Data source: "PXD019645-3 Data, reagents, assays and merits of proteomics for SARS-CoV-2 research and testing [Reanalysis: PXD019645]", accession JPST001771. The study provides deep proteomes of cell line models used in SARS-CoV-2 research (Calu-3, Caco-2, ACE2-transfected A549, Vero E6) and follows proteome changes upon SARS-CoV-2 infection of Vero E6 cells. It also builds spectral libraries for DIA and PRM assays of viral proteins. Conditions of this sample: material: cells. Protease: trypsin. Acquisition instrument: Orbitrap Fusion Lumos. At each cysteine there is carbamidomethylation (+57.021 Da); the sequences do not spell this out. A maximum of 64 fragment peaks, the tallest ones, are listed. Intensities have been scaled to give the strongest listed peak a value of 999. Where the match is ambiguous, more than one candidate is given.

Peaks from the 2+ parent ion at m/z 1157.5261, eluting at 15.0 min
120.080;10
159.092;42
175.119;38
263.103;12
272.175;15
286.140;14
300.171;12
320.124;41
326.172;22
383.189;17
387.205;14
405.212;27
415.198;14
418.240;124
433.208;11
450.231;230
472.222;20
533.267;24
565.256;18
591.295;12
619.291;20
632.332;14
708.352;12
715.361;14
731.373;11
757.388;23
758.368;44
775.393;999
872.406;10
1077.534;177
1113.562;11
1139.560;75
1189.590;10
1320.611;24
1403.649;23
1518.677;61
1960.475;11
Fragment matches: 175.119 is y1; 418.240 is y4; 533.267 is y5; 632.332 is y6; 1077.534 is y10; 1320.611 is y12; 263.103 is b2; 320.124 is b3; 433.208 is b4; 619.291 is b5; 1403.649 is y13-CH4SO; 1518.677 is y14-CH4SO; 415.198 is b4-H2O; 405.212 is a4; 591.295 is a5; 286.140 is int DGL; 472.222 is int DGLW; 120.080 is immonium F; 159.092 is immonium W
First choice: FDGLWIDM[+15.9949]NEPSNFVDGSVR
ID confidence: confident, 99%
Next best: nothing close
Mods: oxidation on M8
Theoretical neutral mass: 2313.0372 Da
Intensity explained: 31%
Observed mass: 2313.038 Da
Order taken from the database: F1-D2, I6-M8, N9-E10, P11-F14, G17-V19